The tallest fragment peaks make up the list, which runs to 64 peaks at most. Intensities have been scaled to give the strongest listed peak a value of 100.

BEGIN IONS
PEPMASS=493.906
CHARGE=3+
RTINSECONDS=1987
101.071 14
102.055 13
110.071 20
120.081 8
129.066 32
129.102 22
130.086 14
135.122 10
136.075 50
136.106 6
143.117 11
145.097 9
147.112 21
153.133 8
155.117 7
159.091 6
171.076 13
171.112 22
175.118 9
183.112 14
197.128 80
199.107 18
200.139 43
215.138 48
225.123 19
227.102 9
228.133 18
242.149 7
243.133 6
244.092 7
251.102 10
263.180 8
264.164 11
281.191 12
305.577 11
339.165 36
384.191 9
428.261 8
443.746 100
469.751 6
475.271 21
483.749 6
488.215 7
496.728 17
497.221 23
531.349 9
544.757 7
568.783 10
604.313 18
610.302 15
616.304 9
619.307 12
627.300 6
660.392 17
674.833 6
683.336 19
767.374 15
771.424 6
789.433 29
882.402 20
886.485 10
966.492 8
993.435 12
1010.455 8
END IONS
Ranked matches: {"EINLQDYEGHQK(+6.02)": 0.90}
Mods: a heavy SILAC label on K12
Cleavages seen: 8 of 11
Neutral mass: 1478.696 Da
Order not fixed by the main ion series: E1-I2, N3-L4, G9-H10
Fragment annotation:
- immonium Q, 101.071
- a1, 102.055
- immonium H, 110.071
- y1-H2O, 135.122
- immonium Y, 136.075
- y1-NH3, 136.106
- y1, 153.133
- a2, 215.138
- b2-H2O, 225.123
- b2, 243.133
- y2-H2O, 263.180
- y2-NH3, 264.164
- y2, 281.191
- b3-H2O, 339.165
- y6^2, 384.191
- y4, 475.271
- y8-H2O^2, 496.728
- y8-NH3^2, 497.221
- y5, 604.313
- y6, 767.374
- y7, 882.402
- y8-NH3, 993.435
- y8, 1010.455

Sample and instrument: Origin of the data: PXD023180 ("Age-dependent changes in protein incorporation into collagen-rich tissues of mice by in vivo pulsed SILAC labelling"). The origin of the sample is Mus musculus. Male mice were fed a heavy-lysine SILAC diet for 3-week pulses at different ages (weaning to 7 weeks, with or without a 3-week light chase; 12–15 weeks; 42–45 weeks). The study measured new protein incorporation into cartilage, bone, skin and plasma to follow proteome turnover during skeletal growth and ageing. Experimental condition: treatment: pulsed SILAC heavy lysine diet. Enzyme: trypsin. Note that fragmentation was by HCD.